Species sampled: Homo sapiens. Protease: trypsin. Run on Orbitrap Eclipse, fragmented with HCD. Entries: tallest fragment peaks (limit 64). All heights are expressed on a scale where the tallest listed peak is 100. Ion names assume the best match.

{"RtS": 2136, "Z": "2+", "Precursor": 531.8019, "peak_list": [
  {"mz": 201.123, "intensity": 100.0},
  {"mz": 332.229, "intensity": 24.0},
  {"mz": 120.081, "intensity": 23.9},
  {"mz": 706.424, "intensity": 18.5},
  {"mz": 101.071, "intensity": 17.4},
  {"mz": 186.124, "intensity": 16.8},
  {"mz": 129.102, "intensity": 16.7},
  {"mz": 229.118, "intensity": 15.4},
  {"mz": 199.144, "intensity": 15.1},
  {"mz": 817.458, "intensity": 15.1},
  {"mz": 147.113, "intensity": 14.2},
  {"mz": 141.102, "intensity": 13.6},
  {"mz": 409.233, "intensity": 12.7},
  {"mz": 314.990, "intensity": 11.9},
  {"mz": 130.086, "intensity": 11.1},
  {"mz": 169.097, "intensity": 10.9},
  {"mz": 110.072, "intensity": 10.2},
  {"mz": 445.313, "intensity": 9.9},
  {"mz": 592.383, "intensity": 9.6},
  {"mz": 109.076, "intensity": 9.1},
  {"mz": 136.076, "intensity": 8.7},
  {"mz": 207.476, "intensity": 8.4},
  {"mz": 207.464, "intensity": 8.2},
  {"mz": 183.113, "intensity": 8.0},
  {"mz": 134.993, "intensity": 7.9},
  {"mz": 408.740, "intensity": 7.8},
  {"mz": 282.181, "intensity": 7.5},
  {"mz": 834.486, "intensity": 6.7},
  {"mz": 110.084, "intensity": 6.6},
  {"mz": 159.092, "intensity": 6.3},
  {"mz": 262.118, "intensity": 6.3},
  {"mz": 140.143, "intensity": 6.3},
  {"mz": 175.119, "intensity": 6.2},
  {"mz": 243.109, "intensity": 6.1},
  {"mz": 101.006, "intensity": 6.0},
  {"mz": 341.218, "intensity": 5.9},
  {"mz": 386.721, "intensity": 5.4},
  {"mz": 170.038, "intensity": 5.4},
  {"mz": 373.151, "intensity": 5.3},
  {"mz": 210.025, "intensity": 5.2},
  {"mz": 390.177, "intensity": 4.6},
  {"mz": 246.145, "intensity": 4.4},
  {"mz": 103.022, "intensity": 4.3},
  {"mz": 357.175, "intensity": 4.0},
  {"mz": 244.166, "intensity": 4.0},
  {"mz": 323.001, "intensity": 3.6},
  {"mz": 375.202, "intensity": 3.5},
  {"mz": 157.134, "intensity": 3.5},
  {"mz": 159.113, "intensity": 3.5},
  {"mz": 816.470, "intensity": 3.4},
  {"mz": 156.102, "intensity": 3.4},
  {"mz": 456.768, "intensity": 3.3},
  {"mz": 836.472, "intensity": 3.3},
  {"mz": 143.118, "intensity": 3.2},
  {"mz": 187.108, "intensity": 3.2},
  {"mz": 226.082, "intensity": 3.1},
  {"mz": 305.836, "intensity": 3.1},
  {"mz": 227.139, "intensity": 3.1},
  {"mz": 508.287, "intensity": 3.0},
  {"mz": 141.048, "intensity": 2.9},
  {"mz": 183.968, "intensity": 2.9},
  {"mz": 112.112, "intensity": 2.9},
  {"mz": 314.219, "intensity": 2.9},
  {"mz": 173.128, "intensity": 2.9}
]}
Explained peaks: {"147.11": "y1", "332.23": "y2", "445.31": "y3", "592.38": "y4", "706.42": "y5", "834.49": "y6", "229.12": "b2", "357.18": "b3", "129.10": "y1-H2O", "130.09": "y1-NH3", "314.22": "y2-H2O", "817.46": "y6-NH3", "409.23": "y6-NH3++", "201.12": "a2", "243.11": "internal QN", "262.12": "internal NF", "375.20": "internal NFL", "390.18": "internal QNF", "101.07": "Imm-Q", "120.08": "Imm-F"}
ID: DLQNFLK[+57.0215]K
Estimated probability: 0.90
Other possibilities: none close
Modified residues: carbamidomethylation on K7
Elemental formula: C48H79N13O14
Share of listed intensity explained: 54%
Backbone bonds with an ion: 6 of 7
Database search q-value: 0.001
Protein's organism: Homo sapiens
Neutral mass: 1061.589 Da
Residues the ladder does not order: D1-L2